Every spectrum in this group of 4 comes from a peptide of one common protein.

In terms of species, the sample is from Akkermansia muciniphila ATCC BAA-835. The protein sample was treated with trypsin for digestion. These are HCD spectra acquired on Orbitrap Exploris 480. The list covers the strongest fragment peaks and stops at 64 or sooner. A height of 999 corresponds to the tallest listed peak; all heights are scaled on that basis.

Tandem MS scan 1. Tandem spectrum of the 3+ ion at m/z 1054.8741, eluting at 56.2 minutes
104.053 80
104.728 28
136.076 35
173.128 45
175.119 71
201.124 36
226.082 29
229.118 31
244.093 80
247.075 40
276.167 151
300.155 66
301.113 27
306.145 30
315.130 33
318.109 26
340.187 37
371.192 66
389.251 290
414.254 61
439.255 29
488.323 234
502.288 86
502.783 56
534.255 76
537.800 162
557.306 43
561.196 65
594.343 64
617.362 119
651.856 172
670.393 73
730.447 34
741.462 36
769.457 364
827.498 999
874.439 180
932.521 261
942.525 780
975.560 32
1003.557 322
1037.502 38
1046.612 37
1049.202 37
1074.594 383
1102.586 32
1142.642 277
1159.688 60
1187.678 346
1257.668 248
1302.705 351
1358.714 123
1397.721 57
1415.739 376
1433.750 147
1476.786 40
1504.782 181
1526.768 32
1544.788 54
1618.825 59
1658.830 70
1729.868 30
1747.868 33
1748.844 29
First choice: SLAERIVYAAIDMANEGTDSIDPLEVITR - confident
Marked peaks: {"104.053": "immonium M", "136.076": "immonium Y", "173.128": "a2+", "175.119": "y1+", "201.124": "b2+", "226.082": "int NE-H2O", "229.118": "int ID", "244.093": "int NE", "247.075": "int DM", "276.167": "y2+", "300.155": "int AID", "301.113": "int NEG", "306.145": "int YAA", "315.130": "int ANE", "318.109": "int DMA", "340.187": "int PLE", "371.192": "int AAID", "389.251": "y3+", "414.254": "y7++", "439.255": "int IDPL", "488.323": "y4+", "537.800": "b10++", "557.306": "b5+", "594.343": "b11++", "617.362": "y5+", "651.856": "b12++", "670.393": "b6+", "730.447": "y6+", "741.462": "a7+", "769.457": "b7+", "827.498": "y7+", "874.439": "b16++", "932.521": "b8+", "942.525": "y8+", "975.560": "a9+", "1003.557": "b9+", "1049.202": "prec-NH3+++", "1074.594": "b10+", "1142.642": "y10+", "1159.688": "a11+", "1187.678": "b11+", "1257.668": "y11+", "1302.705": "b12+", "1358.714": "y12+", "1397.721": "y13-H2O+", "1415.739": "y13+", "1433.750": "b13+", "1476.786": "a14+", "1504.782": "b14+", "1526.768": "y14-H2O+", "1544.788": "y14+", "1618.825": "b15+", "1658.830": "y15+", "1729.868": "y16+", "1747.868": "b16+"}

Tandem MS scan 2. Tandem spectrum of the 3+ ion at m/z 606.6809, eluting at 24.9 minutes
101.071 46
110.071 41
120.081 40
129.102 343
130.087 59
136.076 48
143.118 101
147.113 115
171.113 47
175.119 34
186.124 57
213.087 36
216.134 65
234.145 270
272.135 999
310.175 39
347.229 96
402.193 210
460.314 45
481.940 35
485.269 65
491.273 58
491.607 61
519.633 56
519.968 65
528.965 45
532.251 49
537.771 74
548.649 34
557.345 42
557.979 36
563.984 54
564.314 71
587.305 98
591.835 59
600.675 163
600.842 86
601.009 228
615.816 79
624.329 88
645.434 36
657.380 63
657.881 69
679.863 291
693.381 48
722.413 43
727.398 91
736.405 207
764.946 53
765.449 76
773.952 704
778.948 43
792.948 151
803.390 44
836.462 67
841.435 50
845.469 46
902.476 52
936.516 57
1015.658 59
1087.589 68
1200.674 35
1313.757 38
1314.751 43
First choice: RDPRYDSALVGKLISK - confident
Marked peaks: {"129.102": "y1-H2O+", "130.087": "y1-NH3+", "136.076": "immonium Y", "147.113": "y1+", "186.124": "int GK", "213.087": "int DP", "216.134": "y2-H2O+", "234.145": "y2+", "272.135": "b2+", "347.229": "y3+", "402.193": "b6++", "460.314": "y4+", "532.251": "int DPRY", "537.771": "b9++", "587.305": "b10++", "600.675": "prec-H2O+++", "601.009": "prec-NH3+++", "615.816": "b11++", "645.434": "y6+", "679.863": "b12++", "727.398": "b13-H2O++", "736.405": "b13++", "764.946": "y14-H2O++", "765.449": "y14-H2O++ isotope", "773.952": "y14++", "792.948": "b14++", "836.462": "b15++", "1015.658": "y10+"}

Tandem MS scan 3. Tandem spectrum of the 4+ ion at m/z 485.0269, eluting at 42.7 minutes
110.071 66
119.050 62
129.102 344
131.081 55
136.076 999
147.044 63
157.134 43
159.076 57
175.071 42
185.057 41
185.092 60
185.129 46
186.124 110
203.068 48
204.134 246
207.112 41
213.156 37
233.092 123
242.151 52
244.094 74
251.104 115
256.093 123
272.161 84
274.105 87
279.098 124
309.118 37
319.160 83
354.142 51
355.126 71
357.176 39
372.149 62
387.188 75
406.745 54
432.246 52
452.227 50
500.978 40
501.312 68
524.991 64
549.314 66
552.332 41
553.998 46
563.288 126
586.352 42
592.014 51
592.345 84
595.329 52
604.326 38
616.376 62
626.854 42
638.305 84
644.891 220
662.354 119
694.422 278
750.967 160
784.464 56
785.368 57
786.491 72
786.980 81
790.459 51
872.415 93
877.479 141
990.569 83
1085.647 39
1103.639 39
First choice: YDSALVGKLISKVMLDGK - confident
Marked peaks: {"129.102": "y1-H2O+", "131.081": "int SA-CO", "136.076": "immonium Y", "157.134": "int AL-CO", "159.076": "int SA", "175.071": "int DS-CO", "185.057": "int DS-H2O", "185.129": "int AL", "186.124": "y2-H2O+", "203.068": "int DS", "204.134": "y2+", "251.104": "a2+", "256.093": "int DSA-H2O", "272.161": "int SAL", "274.105": "int DSA", "279.098": "b2+", "319.160": "y3+", "387.188": "int DSAL", "432.246": "y4+", "500.978": "y14+++", "501.312": "y14+++ isotope", "552.332": "y10++", "563.288": "y5+", "592.014": "y17+++", "592.345": "y17+++ isotope", "616.376": "y11++", "644.891": "y12++", "662.354": "y6+", "694.422": "y13++", "750.967": "y14++", "786.491": "y15++", "790.459": "y7+", "877.479": "y8+", "990.569": "y9+", "1085.647": "y10-H2O+", "1103.639": "y10+"}

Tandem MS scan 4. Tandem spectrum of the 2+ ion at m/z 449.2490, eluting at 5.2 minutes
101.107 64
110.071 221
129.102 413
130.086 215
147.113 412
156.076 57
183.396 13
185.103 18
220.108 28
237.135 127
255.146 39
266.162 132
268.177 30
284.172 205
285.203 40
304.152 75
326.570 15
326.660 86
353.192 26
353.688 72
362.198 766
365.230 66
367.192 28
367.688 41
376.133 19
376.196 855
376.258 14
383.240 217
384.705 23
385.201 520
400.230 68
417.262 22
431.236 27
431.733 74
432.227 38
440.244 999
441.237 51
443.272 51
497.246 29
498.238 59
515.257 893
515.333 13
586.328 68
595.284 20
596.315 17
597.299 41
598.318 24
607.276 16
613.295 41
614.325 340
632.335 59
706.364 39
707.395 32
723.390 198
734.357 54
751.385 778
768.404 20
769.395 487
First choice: KRDDVHK - confident
Marked peaks: {"101.107": "a1+", "110.071": "immonium H", "129.102": "y1-H2O+", "130.086": "y1-NH3+", "147.113": "y1+", "237.135": "int VH", "266.162": "y2-H2O+", "268.177": "b2-NH3+", "284.172": "y2+", "285.203": "b2+", "365.230": "y3-H2O+", "367.192": "b6-H2O++", "376.196": "b6++", "383.240": "y3+", "385.201": "y6++", "400.230": "b3+", "440.244": "prec-H2O++", "497.246": "b4-H2O+", "515.257": "b4+", "586.328": "a5+", "595.284": "y5-H2O+", "596.315": "b5-H2O+", "597.299": "b5-NH3+", "613.295": "y5+", "614.325": "b5+", "723.390": "a6+", "734.357": "b6-NH3+", "751.385": "b6+", "769.395": "y6+"}

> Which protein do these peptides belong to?
Small ribosomal subunit protein uS7 (rpsG, B2UMU3).

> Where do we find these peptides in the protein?
RDPRYDSALVGKLISK (14-29), YDSALVGKLISKVMLDGK (18-35), SLAERIVYAAIDMANEGTDSIDPLEVITR (37-65), KRDDVHK (138-144).

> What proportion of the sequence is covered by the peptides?
37% of the sequence (58 out of 157 residues).